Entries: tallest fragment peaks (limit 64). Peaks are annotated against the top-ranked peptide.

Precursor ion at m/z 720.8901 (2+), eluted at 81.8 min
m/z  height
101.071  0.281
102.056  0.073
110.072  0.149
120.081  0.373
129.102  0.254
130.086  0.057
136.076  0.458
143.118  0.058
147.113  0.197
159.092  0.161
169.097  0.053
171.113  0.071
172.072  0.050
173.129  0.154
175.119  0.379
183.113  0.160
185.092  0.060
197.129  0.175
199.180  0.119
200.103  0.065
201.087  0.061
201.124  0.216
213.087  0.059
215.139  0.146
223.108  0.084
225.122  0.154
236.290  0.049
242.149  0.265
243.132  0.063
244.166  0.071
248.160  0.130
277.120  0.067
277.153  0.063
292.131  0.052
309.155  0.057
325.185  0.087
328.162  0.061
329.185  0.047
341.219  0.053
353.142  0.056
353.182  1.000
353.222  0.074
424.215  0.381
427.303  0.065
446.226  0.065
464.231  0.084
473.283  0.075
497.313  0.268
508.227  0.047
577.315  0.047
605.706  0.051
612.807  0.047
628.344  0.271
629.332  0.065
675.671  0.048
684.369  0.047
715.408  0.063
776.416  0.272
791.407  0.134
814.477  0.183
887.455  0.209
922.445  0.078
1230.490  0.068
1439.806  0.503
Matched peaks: y(1) +K 147.113 | y(2) +T 248.160 | y(4) +TD 464.231 | y(5) +L 577.315 | y(7) +AQ 776.416 | b(2) +[Gln->pyro-Glu]-QL 225.122 | b(3) +Q 353.182 | b(4) +A 424.215 | y(1)-H2O 129.102 | y(1)-NH3 130.086 | y(4)-H2O 446.226 | y(8)-NH3 887.455 | a(2) 197.129 | a(3) 325.185 | internal-QAQ 328.162 | Q immonium 101.071
Proposed sequence: [Gln->pyro-Glu]-QLQALQAQLTDTK, 99%
Modified residues: cyclisation to pyroglutamate on the N-terminus
Formula: C62H105N17O22
Mass error: +2.5 ppm
Cleavages seen: 8 of 12
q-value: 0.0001

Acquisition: This one is from Ovis aries. Sample conditions: material: primary lymphatic muscle cells (cultured); medium: DMEM high glucose with 10% fetal bovine serum; pooling: cells pooled from three sheep by leg of origin. Proteolytic enzyme: trypsin. Which instrument? Q Exactive.